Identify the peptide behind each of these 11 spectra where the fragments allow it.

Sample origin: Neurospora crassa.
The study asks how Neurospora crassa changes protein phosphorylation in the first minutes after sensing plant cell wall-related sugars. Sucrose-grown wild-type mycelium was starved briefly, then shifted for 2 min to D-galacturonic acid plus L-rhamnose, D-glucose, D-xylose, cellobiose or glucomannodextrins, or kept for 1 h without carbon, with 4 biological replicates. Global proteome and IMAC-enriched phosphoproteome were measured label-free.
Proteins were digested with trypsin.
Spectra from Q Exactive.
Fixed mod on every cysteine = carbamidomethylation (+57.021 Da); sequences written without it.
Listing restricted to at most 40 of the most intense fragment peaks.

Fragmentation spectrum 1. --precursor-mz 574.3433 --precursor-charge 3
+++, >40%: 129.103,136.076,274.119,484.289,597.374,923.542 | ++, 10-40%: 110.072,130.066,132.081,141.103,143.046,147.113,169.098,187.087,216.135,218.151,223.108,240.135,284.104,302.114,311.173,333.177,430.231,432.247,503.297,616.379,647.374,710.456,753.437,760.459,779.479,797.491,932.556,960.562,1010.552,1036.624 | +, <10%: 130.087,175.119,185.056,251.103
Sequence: RVLDLISYISKVDAK at M+1
Assignment confidence: high, 99%
PTMs: none
Elemental formula: C78H134N20O23
Share of listed intensity explained: 58%
Taxon: Neurospora crassa
Identified fragments:
mz,ion
147.113,y1
218.151,y2
333.177,y3
432.247,y4
647.374,y6
760.459,y7
1010.552,y9
484.289,b4
597.374,b5
710.456,b6
797.491,b7
960.562,b8
129.103,y1-18
130.087,y1-17
779.479,b7-18
932.556,a8
216.135,internal SK
223.108,internal SY-28
251.103,internal SY
430.231,internal SKVD
136.076,Imm-Y

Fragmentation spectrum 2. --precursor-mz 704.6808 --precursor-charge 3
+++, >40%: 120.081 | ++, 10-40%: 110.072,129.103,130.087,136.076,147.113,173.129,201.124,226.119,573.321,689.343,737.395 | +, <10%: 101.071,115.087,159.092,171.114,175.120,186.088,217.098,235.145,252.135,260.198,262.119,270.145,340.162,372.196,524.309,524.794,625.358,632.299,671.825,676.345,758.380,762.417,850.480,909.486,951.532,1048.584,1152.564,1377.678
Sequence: GGFSTVANPQNEFHTYTIK at M+1
Assignment confidence: fairly high, 95%
PTMs: none
Elemental formula: C95H139N25O30
Share of listed intensity explained: 68%
Taxon: Neurospora crassa
Identified fragments:
mz,ion
147.113,y1
260.198,y2
524.309,y4
625.358,y5
762.417,y6
909.486,y7
1152.564,y9
1377.678,y11
689.343,y11^2+
262.119,b3
129.103,y1-18
130.087,y1-17
632.299,y10-17^2+
171.114,internal VA
173.129,internal TV-28
186.088,internal AN
201.124,internal TV
226.119,internal PQ
340.162,internal NPQ
101.071,Imm-Q
110.072,Imm-H
120.081,Imm-F
136.076,Imm-Y

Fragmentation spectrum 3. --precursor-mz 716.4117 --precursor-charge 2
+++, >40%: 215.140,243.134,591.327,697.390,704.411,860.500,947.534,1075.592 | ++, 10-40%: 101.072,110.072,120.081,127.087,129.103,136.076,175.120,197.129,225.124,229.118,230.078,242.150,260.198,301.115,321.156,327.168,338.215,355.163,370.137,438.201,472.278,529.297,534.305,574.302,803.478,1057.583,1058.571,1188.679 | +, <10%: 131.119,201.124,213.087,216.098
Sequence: ELIQSGVIGPVYR at M+1
Assignment confidence: high, 99%
PTMs: none
Elemental formula: C65H107N17O19
Share of listed intensity explained: 73%
Taxon: Neurospora crassa
Identified fragments:
mz,ion
175.120,y1
534.305,y4
591.327,y5
704.411,y6
803.478,y7
860.500,y8
947.534,y9
1075.592,y10
1188.679,y11
243.134,b2
321.156,y2-17
574.302,y5-17
1057.583,y10-18
1058.571,y10-17
529.297,y10-18^2+
225.124,b2-18
215.140,a2
197.129,internal PV
216.098,internal QS
242.150,internal IQ
101.072,Imm-Q
136.076,Imm-Y

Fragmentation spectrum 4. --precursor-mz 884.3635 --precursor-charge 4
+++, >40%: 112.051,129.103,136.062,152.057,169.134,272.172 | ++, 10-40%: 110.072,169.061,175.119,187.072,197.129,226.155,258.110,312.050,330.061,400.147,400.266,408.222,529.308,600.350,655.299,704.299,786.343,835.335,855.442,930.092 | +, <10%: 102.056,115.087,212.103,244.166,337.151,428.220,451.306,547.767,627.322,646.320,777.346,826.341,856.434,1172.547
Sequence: EGAPVPKPKPTVDEDS[+79.9663]EGS[+79.9663]EDEQDS[+79.9663]AAEKPR
Assignment confidence: very low, 30%
Other possibilities: EGAPVPKPKPT[+79.9663]VDEDS[+79.9663]EGSEDEQDS[+79.9663]AAEKPR (very low, 25%); EGAPVPKPKPT[+79.9663]VDEDSEGS[+79.9663]EDEQDS[+79.9663]AAEKPR (very low, 20%); something unlisted (very low, 25%)
Identified fragments under the best match:
mz,ion
175.119,y1
272.172,y2
400.266,y3
529.308,y4
600.350,y5
187.072,b2
258.110,b3
855.442,y8-98
428.220,y8-98^2+
169.061,b2-18
337.151,b4-18
102.056,a1
451.306,internal PKPK

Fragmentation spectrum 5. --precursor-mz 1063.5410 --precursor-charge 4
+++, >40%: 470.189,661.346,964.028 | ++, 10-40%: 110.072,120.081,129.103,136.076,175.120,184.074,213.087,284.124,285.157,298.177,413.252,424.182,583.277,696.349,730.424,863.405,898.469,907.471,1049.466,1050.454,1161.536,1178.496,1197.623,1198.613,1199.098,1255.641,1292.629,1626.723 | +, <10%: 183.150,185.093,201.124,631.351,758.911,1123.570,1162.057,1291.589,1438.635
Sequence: KNAVFAVASIYQHSPSLIPDAADLISTFLEGESDPTCKR at M+3
Assignment confidence: fairly high, 90%
PTMs: only the fixed ones
Elemental formula: C188H295N49O61S
Share of listed intensity explained: 75%
Taxon: Neurospora crassa
Identified fragments:
mz,ion
175.120,y1
661.346,y5
863.405,y7
1049.466,y9
1178.496,y10
1291.589,y11
1438.635,y12
1626.723,y14
1161.536,y21^2+
413.252,b4
631.351,b6
730.424,b7
758.911,b14^2+
907.471,b17^2+
964.028,b18^2+
1198.613,b23^2+
898.469,b17-18^2+
185.093,internal SP
201.124,internal SI
213.087,internal PD
284.124,internal PDA
285.157,internal NAV
298.177,internal PSL
470.189,internal PDAAD
110.072,Imm-H
120.081,Imm-F
136.076,Imm-Y

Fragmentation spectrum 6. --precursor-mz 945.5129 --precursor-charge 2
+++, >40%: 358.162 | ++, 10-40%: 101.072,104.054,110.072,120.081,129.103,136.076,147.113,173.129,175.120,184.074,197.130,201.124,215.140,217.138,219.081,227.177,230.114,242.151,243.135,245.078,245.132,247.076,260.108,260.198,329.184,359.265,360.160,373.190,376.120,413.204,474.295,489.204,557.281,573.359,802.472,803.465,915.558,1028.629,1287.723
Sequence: IEDMLMQLLTQVDVLK at M+1
Assignment confidence: high, 99%
PTMs: none
Elemental formula: C83H145N19O26S2
Share of listed intensity explained: 80%
Taxon: Neurospora crassa
Identified fragments:
mz,ion
147.113,y1
260.198,y2
359.265,y3
474.295,y4
573.359,y5
802.472,y7
915.558,y8
1028.629,y9
1287.723,y11
243.135,b2
358.162,b3
489.204,b4
129.103,y1-18
215.140,a2
217.138,internal ML-28
219.081,internal DM-28
227.177,internal LL
230.114,internal TQ
242.151,internal QL
245.078,internal ED
245.132,internal ML
247.076,internal DM
260.108,internal MQ
329.184,internal TQV
360.160,internal DML
373.190,internal LMQ
376.120,internal EDM
101.072,Imm-Q
104.054,Imm-M

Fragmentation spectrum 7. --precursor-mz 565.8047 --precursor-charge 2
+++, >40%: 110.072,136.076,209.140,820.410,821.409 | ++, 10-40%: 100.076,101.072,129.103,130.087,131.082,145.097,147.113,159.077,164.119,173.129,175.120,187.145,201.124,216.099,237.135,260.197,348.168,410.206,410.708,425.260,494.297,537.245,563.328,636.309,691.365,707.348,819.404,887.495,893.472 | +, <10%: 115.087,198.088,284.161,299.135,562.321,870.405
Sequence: HVENGVAYLK at M+1
Assignment confidence: high, 99%
PTMs: none
Elemental formula: C51H80N14O15
Share of listed intensity explained: 52%
Taxon: Neurospora crassa
Identified fragments:
mz,ion
147.113,y1
260.197,y2
494.297,y4
893.472,y8
237.135,b2
537.245,b5
636.309,b6
707.348,b7
870.405,b8
129.103,y1-18
130.087,y1-17
348.168,b3-18
209.140,a2
110.072,Imm-H
136.076,Imm-Y

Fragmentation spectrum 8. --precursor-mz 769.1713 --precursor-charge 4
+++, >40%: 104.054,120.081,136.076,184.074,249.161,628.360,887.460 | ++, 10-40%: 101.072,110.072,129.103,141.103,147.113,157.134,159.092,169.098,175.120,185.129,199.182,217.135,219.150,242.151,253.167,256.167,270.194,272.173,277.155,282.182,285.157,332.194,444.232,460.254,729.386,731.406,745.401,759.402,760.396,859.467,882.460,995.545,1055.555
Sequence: LRPFNMQPALLAALQDQAVLHWVQGQK at M+1
Assignment confidence: fairly high, 85%
Other possibilities: something unlisted (very low, 15%)
PTMs: none
Elemental formula: C140H222N40O36S
Share of listed intensity explained: 71%
Taxon: Neurospora crassa
Identified fragments:
mz,ion
147.113,y1
332.194,y3
460.254,y4
745.401,y6
882.460,y7
995.545,y8
270.194,b2
628.360,b5
759.402,b6
887.460,b7
444.232,b7^2+
1055.555,b9
129.103,y1-18
760.396,y13-17^2+
253.167,b2-17
175.120,b3-18^2+
731.406,a6
859.467,a7
141.103,internal PA-28
157.134,internal AL-28
169.098,internal PA
185.129,internal AL
242.151,internal LQ
256.167,internal LAA
282.182,internal PAL
285.157,internal VQG
101.072,Imm-Q
104.054,Imm-M
110.072,Imm-H
120.081,Imm-F
159.092,Imm-W

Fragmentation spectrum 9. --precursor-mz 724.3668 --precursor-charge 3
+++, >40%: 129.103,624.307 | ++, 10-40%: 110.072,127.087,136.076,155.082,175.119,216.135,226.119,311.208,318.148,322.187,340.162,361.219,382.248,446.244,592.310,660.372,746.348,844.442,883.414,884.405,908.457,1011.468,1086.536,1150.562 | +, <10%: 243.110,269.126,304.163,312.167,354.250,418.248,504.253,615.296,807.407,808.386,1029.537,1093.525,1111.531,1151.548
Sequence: SKGPALVN[+0.9840]QYVQHNQNQSR at M+2
Assignment confidence: medium, 65%
Other possibilities: SKGPALVNQ[+0.9840]YVQHNQNQSR at M+2 (very low, 15%); SKGPALVNQYVQ[+0.9840]HNQNQSR at M+2 (very low, 5%)
Taxon: Neurospora crassa
Identified fragments under the best match:
mz,ion
175.119,y1
504.253,y4
746.348,y6
883.414,y7
1011.468,y8
808.386,y13^2+
216.135,b2
1093.525,y9-17
226.119,internal GPA
110.072,Imm-H
136.076,Imm-Y

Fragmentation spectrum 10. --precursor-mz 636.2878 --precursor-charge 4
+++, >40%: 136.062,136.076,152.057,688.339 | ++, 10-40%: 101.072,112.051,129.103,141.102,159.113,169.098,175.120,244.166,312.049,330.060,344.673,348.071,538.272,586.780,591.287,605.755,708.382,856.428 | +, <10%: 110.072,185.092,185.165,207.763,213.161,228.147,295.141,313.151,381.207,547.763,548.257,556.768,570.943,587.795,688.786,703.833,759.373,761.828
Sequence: RAPGSS[+79.9663]PDHGPAPSQYPAPGSQSGR at M+1
Assignment confidence: medium, 65%
Other possibilities: RAPGS[+79.9663]SPDHGPAPSQYPAPGSQSGR at M+1 (very low, 25%)
Taxon: Neurospora crassa
Identified fragments under the best match:
mz,ion
175.120,y1
591.287,y6
688.339,y7
344.673,y7^2+
759.373,y8
856.428,y9
228.147,b2
605.755,b12^2+
761.828,b15^2+
538.272,b6-98
556.768,b12-98^2+
688.786,b14-18^2+
141.102,internal AP-28
169.098,internal AP
185.092,internal PS
295.141,internal PSQ-18
313.151,internal PSQ
101.072,Imm-Q
110.072,Imm-H
136.076,Imm-Y

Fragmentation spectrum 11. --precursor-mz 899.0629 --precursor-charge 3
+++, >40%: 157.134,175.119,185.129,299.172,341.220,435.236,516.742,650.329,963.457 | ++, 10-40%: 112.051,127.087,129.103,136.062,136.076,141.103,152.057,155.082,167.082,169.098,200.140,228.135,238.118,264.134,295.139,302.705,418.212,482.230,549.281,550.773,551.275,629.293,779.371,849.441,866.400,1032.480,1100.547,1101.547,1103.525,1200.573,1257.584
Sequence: ALNLGNNQSEQGNGPAS[+79.9663]PSETNPYR
Assignment confidence: high, 99%
PTMs: phosphorylation on S17
Elemental formula: C107H168N35O45P
Mass error: -0.1 ppm
Share of listed intensity explained: 78%
Taxon: Neurospora crassa
Identified fragments:
mz,ion
175.119,y1
435.236,y3
549.281,y4
650.329,y5
779.371,y6
866.400,y7
963.457,y8
482.230,y8^2+
185.129,b2
299.172,b3
418.212,y3-17
1032.480,y9-98
516.742,y9-98^2+
1103.525,y10-98
1200.573,y11-98
1257.584,y12-98
629.293,y12-98^2+
157.134,a2
127.087,internal GP-28
141.103,internal PA-28
155.082,internal GP
169.098,internal PA
200.140,internal LN-28
228.135,internal LN
341.220,internal LNL
136.076,Imm-Y